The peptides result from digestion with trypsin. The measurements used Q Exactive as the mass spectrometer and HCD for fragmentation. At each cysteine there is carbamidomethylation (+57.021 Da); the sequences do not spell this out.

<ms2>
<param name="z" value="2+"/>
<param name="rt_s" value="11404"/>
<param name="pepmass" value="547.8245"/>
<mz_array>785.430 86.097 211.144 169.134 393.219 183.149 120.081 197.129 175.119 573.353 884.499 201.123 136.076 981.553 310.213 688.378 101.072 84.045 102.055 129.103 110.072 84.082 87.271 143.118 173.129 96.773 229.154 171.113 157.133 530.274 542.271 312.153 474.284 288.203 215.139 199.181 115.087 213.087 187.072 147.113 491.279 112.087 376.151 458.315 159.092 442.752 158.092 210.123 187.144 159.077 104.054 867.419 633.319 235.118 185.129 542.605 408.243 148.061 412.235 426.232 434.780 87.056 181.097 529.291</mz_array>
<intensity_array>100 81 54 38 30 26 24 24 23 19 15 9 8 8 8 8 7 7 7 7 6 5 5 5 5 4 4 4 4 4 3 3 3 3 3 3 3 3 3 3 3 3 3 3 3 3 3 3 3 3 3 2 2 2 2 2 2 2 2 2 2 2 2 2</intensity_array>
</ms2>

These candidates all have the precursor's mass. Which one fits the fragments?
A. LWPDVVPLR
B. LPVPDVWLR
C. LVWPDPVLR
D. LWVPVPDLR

Option B, LPVPDVWLR.

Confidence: 99%
Ion assignments:
86.097 immonium L/I
112.087 immonium R-NH3
158.092 y1-NH3
159.092 immonium W
169.134 internal-PV-CO
175.119 y1
183.149 a2
197.129 internal-PV
211.144 b2
213.087 internal-PD
288.203 y2
310.213 b3
312.153 internal-VPD
393.219 y6 2+
442.752 y7 2+
474.284 y3
491.279 y8 2+
573.353 y4
688.378 y5
785.430 y6
884.499 y7
981.553 y8